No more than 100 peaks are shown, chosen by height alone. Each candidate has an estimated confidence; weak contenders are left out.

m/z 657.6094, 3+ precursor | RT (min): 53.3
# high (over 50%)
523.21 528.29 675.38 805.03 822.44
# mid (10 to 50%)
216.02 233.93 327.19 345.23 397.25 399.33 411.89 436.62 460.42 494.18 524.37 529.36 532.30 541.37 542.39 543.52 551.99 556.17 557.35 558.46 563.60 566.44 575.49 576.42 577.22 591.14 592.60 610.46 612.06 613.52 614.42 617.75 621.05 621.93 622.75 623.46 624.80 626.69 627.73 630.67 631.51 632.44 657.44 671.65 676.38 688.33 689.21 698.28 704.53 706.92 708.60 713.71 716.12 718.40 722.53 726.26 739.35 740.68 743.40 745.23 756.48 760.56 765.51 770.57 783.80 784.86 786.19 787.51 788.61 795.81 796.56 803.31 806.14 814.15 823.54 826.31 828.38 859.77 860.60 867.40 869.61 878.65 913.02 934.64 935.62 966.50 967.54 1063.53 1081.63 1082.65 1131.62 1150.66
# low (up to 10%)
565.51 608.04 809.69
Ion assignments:
m/z 397.25: y3 +YSK
m/z 528.29: y4 +M
m/z 675.38: y5 +F
m/z 822.44: y6 +F
m/z 966.50: y8 +GS
m/z 716.12: y12^2
m/z 765.51: y13^2 +V
m/z 814.15: y14^2 +P
m/z 878.65: y15^2 +E
m/z 345.23: b3 +NTE
m/z 688.33: b6 +PVM[Oxidation]
m/z 803.31: b7 +D
m/z 575.49: b11^2
m/z 722.53: b13^2 +FF
m/z 869.61: b15^2 +MY
m/z 913.02: b16^2 +S
m/z 805.03: y14-H2O^2
m/z 327.19: b3-H2O
m/z 541.37: b5 or y9^2
m/z 529.36: y4 13C
m/z 676.38: y5 13C
m/z 689.21: b6 13C
m/z 823.54: y6 13C
m/z 967.54: y8 13C
Matches:
1. NTEPVM[Oxidation]DSDGSFFMYSK (prob. 99%)
Elemental formula: C85H123N19O31S2
Monoisotopic mass: 1969.8074 Da
Intensity explained: 39%
Bond coverage: 13 of 16
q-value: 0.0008
Observed mass: 1969.806 Da
Order not fixed by the main ion series: N1-T2, S8-D9, G10-S11

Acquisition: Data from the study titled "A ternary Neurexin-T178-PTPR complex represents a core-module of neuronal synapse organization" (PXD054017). Organisms in this study: Mus musculus and Rattus norvegicus. Sample details: material: brain membrane fraction; treatment: affinity purification with anti-NLGN3; method: Orbitrap Elite, CID top10. Proteolytic enzyme: trypsin. The fragments were produced by CID. Fragment m/z values are accurate only to about 0.5.